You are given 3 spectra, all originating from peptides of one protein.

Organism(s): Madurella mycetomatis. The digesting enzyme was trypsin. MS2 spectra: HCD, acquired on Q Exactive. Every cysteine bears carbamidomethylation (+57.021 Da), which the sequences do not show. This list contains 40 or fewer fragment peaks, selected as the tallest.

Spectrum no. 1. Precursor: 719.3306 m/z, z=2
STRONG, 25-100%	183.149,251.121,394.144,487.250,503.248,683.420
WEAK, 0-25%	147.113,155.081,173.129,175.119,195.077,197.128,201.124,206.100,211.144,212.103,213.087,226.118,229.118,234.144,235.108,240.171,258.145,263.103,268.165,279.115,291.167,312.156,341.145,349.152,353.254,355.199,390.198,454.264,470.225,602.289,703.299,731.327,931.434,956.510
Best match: MFDITVEDPNEK
ID confidence: very high
Could also be: -
Identified fragments: 147.113 y1, 251.121 a2, 258.145 y2-H2O, 279.115 b2, 341.145 int PNE, 390.198 y3, 394.144 b3, 470.225 y4-NH3, 487.250 y4, 731.327 y6, 931.434 y8

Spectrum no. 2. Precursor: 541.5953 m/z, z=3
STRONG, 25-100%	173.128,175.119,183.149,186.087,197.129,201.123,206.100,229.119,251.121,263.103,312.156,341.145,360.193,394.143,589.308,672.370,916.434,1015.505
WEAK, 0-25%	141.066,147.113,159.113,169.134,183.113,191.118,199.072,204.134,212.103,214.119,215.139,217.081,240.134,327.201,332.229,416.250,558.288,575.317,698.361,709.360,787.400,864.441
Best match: MFDITVEDPNEKGK
ID confidence: very high
Could also be: -
Identified fragments: 147.113 y1, 204.134 y2, 251.121 a2, 332.229 y3, 341.145 int PNE, 394.143 b3, 558.288 y5-NH3, 575.317 y5, 672.370 y6, 787.400 y7, 916.434 y8, 1015.505 y9

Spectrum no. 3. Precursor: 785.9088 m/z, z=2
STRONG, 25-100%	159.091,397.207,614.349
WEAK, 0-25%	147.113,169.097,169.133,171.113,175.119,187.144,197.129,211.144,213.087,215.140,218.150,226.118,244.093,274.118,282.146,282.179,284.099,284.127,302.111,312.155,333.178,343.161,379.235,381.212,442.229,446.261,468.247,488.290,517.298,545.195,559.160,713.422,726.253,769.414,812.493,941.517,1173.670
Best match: ITDWNEVVPALDAK
ID confidence: very high
Could also be: -
Identified fragments: 147.113 y1, 159.091 imm W, 169.097 int PA, 187.144 a2, 197.129 b2-H2O, 215.140 b2, 218.150 y2, 244.093 int NE, 274.118 int DW-CO, 282.179 int PAL, 302.111 int DW, 312.155 b3-H2O, 333.178 y3, 343.161 int NEV, 397.207 int PALD, 442.229 int NEVV, 446.261 y4, 468.247 int PALDA, 517.298 y5, 545.195 int DWNE, 614.349 y6, 713.422 y7, 812.493 y8

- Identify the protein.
  proline--tRNA ligase (MMYC01_207173, A0A175VYC2).

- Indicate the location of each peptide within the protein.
  MFDITVEDPNEK (285-296), MFDITVEDPNEKGK (285-298), ITDWNEVVPALDAK (461-474).

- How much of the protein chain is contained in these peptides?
  They account for 28 of the protein's 555 residues (5%).